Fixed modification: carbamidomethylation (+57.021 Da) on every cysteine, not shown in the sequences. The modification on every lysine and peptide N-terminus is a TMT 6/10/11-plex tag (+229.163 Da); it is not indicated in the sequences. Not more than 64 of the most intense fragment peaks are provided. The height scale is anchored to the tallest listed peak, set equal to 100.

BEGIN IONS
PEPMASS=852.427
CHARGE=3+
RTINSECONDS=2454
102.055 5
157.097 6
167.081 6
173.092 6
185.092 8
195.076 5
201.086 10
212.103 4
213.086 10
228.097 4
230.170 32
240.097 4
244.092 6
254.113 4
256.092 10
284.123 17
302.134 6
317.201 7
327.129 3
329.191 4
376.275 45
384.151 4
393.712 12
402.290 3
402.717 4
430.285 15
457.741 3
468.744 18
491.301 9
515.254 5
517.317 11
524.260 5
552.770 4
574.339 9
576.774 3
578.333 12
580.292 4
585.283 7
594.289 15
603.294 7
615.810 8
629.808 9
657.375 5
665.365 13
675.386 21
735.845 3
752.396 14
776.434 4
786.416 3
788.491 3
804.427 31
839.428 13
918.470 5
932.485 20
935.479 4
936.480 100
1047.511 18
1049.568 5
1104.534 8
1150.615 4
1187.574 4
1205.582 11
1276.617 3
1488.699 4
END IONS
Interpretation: SISGTEQDGTAETLPSSSSDK [near certain, 99%]
Molecular formula: C99[13C]8H177N25[15N]2O44
Explained intensity: 77%
Backbone bonds with an ion: 20 of 20
From protein: Transcriptional regulator Kaiso (Zbtb33, Q8BN78)
Residues: 125-145
Organism: Mus musculus
Neutral mass: 2554.259 Da
Residues whose order the peaks leave open: none
Peaks accounted for: y1 at 376.275, y2 at 491.301, y3 at 578.333, y4 at 665.365, y5 at 752.396, y6 at 839.428, y7 at 936.480, y7²⁺ at 468.744, y8 at 1049.568, y9 at 1150.615, b1 at 317.201, b2 at 430.285, b3 at 517.317, b4 at 574.339, b5 at 675.386, b6 at 804.427, b7 at 932.485, b8 at 1047.511, b9 at 1104.534, b10 at 1205.582, b11 at 1276.617, y7-H2O at 918.470, b5-H2O at 657.375, b6-H2O at 786.416, b10-H2O at 1187.574, b13-H2O at 1488.699, a2 at 402.290, a6 at 776.434, internal-PS-CO at 157.097, internal-PS-H2O at 167.081, internal-TA at 173.092, internal-PS at 185.092, internal-AE at 201.086, internal-QD at 244.092, internal-TAE-H2O at 284.123, internal-TAE at 302.134, imm E at 102.055, cleaved tag at 230.170

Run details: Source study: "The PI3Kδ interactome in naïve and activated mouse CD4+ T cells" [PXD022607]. Sample origin: Mus musculus. The digesting enzyme was trypsin. Acquisition details: instrument Q Exactive Plus, fragmentation HCD.